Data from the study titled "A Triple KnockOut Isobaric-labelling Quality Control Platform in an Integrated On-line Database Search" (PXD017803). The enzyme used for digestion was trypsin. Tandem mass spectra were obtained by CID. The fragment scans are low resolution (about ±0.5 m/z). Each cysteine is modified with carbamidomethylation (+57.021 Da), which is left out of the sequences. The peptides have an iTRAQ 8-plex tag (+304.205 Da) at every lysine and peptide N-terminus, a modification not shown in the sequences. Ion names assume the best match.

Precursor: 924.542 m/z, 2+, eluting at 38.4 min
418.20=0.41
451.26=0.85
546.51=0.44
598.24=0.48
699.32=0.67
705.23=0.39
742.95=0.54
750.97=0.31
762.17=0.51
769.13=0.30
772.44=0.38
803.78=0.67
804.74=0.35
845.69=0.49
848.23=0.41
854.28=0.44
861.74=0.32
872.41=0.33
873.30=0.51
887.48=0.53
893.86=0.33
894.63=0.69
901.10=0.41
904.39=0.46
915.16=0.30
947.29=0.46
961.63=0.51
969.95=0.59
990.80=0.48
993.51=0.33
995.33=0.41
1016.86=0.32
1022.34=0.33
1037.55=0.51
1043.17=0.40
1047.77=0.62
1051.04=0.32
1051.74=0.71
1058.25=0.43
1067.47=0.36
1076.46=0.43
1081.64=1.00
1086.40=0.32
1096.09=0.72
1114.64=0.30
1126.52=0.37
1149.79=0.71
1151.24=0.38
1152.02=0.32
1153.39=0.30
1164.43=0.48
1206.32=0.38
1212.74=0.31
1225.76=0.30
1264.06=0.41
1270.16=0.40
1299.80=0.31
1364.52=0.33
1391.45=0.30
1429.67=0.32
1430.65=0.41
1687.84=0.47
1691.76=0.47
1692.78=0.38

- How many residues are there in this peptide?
  10 amino acid residues.

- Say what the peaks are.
  451.26: y1
598.24: y2
699.32: y3
961.63: y5
1076.46: y6
1430.65: y9
418.20: b1
772.44: b4
887.48: b5
1149.79: b7
915.16: p-H2O++

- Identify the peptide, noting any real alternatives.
  LQILDFDTFK, probability 0.99

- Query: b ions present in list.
  b1, b4, b5 and b7.

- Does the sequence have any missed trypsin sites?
  Missed cleavages: none.

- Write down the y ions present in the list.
  y1, y2, y3, y5, y6 and y9.

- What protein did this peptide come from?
  NET1-associated nuclear protein 1 (NAN1, Q02931), residues 630 to 639.